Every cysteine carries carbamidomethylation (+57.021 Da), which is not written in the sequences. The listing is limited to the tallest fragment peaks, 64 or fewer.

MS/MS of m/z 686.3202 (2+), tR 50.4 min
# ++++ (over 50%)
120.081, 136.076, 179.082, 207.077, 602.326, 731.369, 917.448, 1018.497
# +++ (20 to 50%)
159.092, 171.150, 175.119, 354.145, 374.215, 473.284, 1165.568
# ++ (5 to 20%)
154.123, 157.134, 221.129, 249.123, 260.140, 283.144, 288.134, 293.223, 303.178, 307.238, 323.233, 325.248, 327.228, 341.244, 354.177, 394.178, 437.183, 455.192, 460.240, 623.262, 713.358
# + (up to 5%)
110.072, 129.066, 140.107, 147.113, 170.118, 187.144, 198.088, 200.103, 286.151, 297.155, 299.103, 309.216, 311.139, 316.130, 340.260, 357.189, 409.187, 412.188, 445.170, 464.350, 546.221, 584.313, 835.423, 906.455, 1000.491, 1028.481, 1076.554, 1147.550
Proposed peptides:
- (+43.01)-YFTWEEVAQR - 90%
Formula: C63H86N16O19; Cleavages seen: 9 of 9; From protein: Acyl-CoA (8-3)-desaturase (Fads1, Q920L1); Residues: 21-30; Organism: Mus musculus; Precursor neutral mass: 1370.626 Da; Stretches of unproven order: none
Peak annotations: 120.081: immonium F, 136.076: immonium Y, 159.092: immonium W, 175.119: y_1, 179.082: a_1, 200.103: AQ internal, 207.077: b_1, 221.129: FT-CO internal, 249.123: FT internal, 260.140: TW-CO internal, 286.151: y_2-NH3, 288.134: TW internal, 303.178: y_2, 316.130: WE internal, 354.145: b_2, 357.189: y_3-NH3, 374.215: y_3, 437.183: b_3-H2O, 445.170: WEE internal, 455.192: b_3, 473.284: y_4, 546.221: TWEE internal, 584.313: y_5-H2O, 602.326: y_5, 623.262: b_4-H2O, 713.358: y_6-H2O, 731.369: y_6, 917.448: y_7, 1000.491: y_8-H2O, 1018.497: y_8, 1147.550: y_9-H2O, 1165.568: y_9

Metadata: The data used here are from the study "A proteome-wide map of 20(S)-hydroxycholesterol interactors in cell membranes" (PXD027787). Species: Mus musculus. Experimental condition: strain: NIH3T3; material: cell lysate; extract: biotinylated 20(S)-hydroxycholesterol probe pulldown. The protease used was trypsin. Fragment ions were generated by HCD.